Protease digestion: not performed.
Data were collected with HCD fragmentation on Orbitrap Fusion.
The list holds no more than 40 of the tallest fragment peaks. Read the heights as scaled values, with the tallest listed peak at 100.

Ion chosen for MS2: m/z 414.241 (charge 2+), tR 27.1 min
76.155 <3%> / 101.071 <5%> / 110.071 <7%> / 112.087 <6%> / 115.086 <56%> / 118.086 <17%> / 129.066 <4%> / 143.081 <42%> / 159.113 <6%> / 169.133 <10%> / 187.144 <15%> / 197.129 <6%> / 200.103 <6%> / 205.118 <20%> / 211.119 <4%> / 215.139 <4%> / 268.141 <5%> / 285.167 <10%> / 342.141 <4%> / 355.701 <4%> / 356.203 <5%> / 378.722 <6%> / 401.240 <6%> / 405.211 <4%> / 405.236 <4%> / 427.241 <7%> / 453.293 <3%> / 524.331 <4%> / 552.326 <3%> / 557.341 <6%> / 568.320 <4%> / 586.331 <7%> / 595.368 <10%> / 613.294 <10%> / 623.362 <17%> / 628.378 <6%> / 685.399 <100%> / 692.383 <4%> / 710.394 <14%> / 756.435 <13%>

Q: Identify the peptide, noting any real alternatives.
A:
- AAGARPVSV [confident]

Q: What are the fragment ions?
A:
- y7, 685.399
- a2, 115.086
- b2, 143.081
- y2, 205.118
- b7, 623.362
- y1, 118.086
- b8, 710.394
- y8, 756.435
- a7, 595.368
- int. GAR, 285.167
- int. PV-CO, 169.133
- b5, 427.241
- y5, 557.341
- int. PV, 197.129
- y4, 401.240
- b3, 200.103
- y6, 628.378
- R-NH3 immonium, 112.087
- y8 2+, 378.722
- int. AGAR, 356.203
- int. AG-CO, 101.071
- int. AG, 129.066
- precursor-H2O 2+, 405.236
- b8 2+, 355.701
- b8-H2O, 692.383

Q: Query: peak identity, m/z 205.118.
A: The ion y2 accounts for m/z 205.118: the last 2 residues (SV), charge 1+.

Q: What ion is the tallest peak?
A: The ion y7 accounts for m/z 685.399: the last 7 residues (GARPVSV), charge 1+.

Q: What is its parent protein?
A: Insulin receptor substrate 2 (IRS2, Q9Y4H2), residues 377 to 385.